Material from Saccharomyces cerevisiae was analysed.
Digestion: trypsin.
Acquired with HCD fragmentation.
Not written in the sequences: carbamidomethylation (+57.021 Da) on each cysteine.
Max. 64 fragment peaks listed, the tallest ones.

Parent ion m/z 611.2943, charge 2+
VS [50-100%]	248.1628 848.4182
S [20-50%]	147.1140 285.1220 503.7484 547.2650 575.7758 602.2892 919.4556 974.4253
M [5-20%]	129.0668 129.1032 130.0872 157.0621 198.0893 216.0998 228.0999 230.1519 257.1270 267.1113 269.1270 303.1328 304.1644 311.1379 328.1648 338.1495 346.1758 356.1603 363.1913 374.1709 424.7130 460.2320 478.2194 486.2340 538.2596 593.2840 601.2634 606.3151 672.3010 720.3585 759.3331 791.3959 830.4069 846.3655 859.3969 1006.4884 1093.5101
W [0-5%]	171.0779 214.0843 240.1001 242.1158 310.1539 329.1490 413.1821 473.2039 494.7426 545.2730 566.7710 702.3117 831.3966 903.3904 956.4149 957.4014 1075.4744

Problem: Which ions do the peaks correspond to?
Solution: 147.1140: y1 | 248.1628: y2 | 363.1913: y3 | 478.2194: y4 | 606.3151: y5 | 720.3585: y6 | 791.3959: y7 | 848.4182: y8 | 424.7130: y8^2 | 919.4556: y9 | 460.2320: y9^2 | 1006.4884: y10 | 503.7484: y10^2 | 547.2650: y11^2 | 575.7758: y12^2 | 129.0668: b2 | 216.0998: b3 | 303.1328: b4 | 374.1709: b5 | 859.3969: b10 | 974.4253: b11 | 1075.4744: b12 | 129.1032: y1-18 | 130.0872: y1-17 | 230.1519: y2-18 | 830.4069: y8-18 | 831.3966: y8-17 | 494.7426: y10-18^2 | 538.2596: y11-18^2 | 566.7710: y12-18^2 | 198.0893: b3-18 | 285.1220: b4-18 | 356.1603: b5-18 | 413.1821: b6-18 | 956.4149: b11-18 | 957.4014: b11-17 | 346.1758: a5 | 602.2892: precursor-18^2 | 473.2039: NKDD internal

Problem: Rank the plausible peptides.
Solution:
1) AGSSAGANKDDTK: 99%

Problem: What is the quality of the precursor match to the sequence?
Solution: Calculated m/z: 611.2889; error: +8.8 ppm.

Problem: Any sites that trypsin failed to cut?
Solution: Yes, 1; the enzyme did not cut after K9.

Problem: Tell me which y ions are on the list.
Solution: y1, y2, y3, y4, y5, y6, y7, y8, y9, y10, y11 and y12.